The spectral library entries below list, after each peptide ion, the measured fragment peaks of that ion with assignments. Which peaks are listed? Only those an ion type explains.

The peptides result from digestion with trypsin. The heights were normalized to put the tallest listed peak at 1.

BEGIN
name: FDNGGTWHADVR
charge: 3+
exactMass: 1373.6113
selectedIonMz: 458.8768
mass|Int.|Ion
110.071|0.15|Imm-H
120.080|1.00|Imm-F
159.089|0.10|Imm-W
175.118|0.11|y1
235.108|0.09|a2
263.103|0.06|b2
274.187|0.46|y2
324.130|0.04|internal HAD
597.313|0.20|y5
783.390|0.12|y6
998.478|0.04|y9
1210.523|0.04|y11-NH3
1227.551|0.05|y11
END
Conf.: very high

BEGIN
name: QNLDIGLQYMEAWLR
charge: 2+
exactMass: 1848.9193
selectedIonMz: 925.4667
mass|Int.|Ion
101.071|0.05|a1
136.076|0.04|Imm-Y
175.119|0.08|y1
243.111|0.16|b2
288.204|0.04|y2
339.167|0.13|b3-NH3
356.193|0.05|b3
454.195|0.21|b4-NH3
471.220|0.10|b4
545.315|0.11|y4
567.280|0.04|b5-NH3
624.300|0.08|b6-NH3
674.361|0.08|y5
805.403|0.13|y6
968.466|0.29|y7
1079.501|0.07|y8-NH3
1096.525|0.35|y8
1209.610|0.19|y9
1249.614|0.04|y10-NH3
1266.630|1.00|y10
1379.715|0.28|y11
1494.743|0.28|y12
1607.826|0.13|y13
END
Conf.: very high

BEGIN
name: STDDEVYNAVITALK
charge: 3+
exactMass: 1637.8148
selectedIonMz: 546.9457
mass|Int.|Ion
129.102|0.15|y1-H2O
136.076|1.00|Imm-Y
147.112|0.15|y1
161.092|0.16|a2
189.087|0.15|b2
260.196|0.15|y2
360.105|0.23|internal DDE
432.283|0.38|y4
629.240|0.13|b6-H2O
644.434|0.40|y6
647.251|0.16|b6
715.475|0.29|y7
810.316|0.11|b7
829.509|0.22|y8
END
Conf.: very high